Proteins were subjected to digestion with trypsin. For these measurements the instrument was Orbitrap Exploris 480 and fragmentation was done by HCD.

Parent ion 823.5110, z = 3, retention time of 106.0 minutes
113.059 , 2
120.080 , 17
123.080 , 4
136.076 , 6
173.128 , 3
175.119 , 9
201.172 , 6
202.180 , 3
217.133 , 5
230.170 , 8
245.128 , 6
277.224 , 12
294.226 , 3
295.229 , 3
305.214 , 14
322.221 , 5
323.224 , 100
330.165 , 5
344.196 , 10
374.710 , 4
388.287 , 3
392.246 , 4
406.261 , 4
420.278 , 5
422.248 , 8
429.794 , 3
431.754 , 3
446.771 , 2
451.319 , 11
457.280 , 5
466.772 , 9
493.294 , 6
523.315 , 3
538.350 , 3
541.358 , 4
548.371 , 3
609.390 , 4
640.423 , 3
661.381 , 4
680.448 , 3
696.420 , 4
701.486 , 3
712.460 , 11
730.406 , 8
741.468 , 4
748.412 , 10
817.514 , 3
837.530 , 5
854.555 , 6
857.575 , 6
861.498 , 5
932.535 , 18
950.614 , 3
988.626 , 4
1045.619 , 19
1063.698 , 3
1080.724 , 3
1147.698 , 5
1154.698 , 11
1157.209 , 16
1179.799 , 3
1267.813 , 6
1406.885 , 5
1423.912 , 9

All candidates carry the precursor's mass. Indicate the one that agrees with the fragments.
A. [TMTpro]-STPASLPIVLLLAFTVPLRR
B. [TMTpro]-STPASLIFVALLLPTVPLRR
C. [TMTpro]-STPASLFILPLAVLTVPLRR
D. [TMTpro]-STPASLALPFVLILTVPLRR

Best fit: D
Matched fragment ions of the b and y series: 11 for A, 11 for B, 12 for C and 17 for D.

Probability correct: 0.99
Interpreted peaks:
120.080  F immonium
175.119  y1
305.214  intact tag
344.196  int PFV
392.246  b1
457.280  int LPFV
493.294  b2
541.358  y4
640.423  y5
661.381  b4
712.460  y12 2+
730.406  b5-H2O
741.468  y6
748.412  b5
817.514  p-H2O 3+
837.530  y7-NH3
854.555  y7
861.498  b6
932.535  b7
950.614  y8-NH3
988.626  y18 2+
1045.619  b8
1063.698  y9-NH3
1080.724  y9
1179.799  y10
1406.885  y12-NH3
1423.912  y12